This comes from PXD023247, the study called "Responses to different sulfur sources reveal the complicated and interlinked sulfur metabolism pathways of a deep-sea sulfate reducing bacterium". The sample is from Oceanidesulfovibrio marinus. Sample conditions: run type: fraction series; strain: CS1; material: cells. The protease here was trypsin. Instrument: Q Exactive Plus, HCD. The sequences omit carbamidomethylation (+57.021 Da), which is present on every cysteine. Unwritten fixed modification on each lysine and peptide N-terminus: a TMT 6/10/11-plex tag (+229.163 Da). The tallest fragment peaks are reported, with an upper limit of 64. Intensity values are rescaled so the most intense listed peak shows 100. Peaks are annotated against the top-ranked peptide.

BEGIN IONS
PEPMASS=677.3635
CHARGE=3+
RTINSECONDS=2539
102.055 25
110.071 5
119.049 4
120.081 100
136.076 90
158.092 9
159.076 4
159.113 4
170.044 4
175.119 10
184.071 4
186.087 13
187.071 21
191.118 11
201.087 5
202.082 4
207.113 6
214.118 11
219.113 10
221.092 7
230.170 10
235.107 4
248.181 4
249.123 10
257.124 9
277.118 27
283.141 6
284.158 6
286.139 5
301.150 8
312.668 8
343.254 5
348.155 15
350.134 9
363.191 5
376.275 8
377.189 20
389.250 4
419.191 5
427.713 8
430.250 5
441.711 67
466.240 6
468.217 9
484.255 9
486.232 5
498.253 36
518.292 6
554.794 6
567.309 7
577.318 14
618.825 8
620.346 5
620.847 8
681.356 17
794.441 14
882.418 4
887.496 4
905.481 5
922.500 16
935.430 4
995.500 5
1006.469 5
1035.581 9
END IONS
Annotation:
- y1, 175.119
- y3, 389.250
- y4, 518.292
- y5, 681.356
- y6, 794.441
- y7, 922.500
- y8, 1035.581
- b2, 430.250
- b3, 567.309
- b3++, 284.158
- b4++, 312.668
- b5++, 377.189
- b6, 882.418
- b6++, 441.711
- b7, 995.500
- b7++, 498.253
- b8++, 554.794
- b9++, 618.825
- y1-NH3, 158.092
- GE-CO internal, 159.076
- GE internal, 187.071
- Imm-E, 102.055
- Imm-H, 110.071
- Imm-Y, 136.076
- intact tag, 230.170
Best hit: AEHGEELLQLYEITR (prob. 99%)
Elemental formula: C87[13C]4H145N22[15N]O29 | Mass error: +0.2 ppm | Matched intensity: 52% | Cleavages seen: 12 of 14 | From protein: Uncharacterized protein (E8L03_20200, A0ABX6NLI5) | Location: 135-149 | Neutral mass: 2029.069 Da